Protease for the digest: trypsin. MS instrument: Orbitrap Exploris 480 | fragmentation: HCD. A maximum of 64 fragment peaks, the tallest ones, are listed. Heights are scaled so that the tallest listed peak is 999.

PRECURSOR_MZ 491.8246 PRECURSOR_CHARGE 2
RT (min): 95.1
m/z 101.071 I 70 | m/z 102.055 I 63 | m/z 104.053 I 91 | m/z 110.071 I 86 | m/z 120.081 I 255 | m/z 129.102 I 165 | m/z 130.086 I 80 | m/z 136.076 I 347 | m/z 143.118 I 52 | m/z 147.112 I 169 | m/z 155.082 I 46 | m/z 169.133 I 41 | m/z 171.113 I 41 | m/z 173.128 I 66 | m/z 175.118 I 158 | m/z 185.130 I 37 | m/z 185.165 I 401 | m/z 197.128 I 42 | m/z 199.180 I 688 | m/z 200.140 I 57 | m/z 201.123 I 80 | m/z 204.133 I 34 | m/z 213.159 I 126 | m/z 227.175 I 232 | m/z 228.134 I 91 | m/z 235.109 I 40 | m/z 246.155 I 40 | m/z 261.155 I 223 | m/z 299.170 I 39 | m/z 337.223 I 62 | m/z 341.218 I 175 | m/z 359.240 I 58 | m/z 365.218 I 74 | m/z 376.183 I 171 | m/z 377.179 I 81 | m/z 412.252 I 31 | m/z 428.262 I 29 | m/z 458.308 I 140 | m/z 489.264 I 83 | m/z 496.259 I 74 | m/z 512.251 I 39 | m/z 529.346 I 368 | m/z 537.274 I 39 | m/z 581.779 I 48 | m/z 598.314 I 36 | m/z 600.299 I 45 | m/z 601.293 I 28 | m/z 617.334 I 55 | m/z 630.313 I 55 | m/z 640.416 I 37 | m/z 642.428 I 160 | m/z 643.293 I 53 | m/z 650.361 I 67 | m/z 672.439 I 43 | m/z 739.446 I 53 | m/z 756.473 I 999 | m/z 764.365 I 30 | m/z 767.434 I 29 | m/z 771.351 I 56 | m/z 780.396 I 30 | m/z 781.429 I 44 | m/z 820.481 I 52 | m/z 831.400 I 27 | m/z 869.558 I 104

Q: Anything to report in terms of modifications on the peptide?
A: No, there is none to report.

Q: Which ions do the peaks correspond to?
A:
- y7, 756.47
- a2, 199.18
- y5, 529.35
- b2, 227.18
- b3, 341.22
- y6, 642.43
- y1, 175.12
- y4, 458.31
- y8, 869.56
- internal IN, 228.13
- y3, 359.24
- internal IN-CO, 200.14
- y7-NH3, 739.45
- internal AV-CO, 143.12
- internal AV, 171.11
- y2, 246.16
- internal NLA, 299.17
- internal LA, 185.13
- internal INLA, 412.25

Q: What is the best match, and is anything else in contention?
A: IINLAVLAR, near certain
Probable co-eluting peptide: LVPPGIMM(ox)QIDGGK, 3+, precursor 491.26. Ions: y1 147.11, y2 204.13, b2 213.16, y3 261.16, y4 376.18, y5 489.26, y7 764.37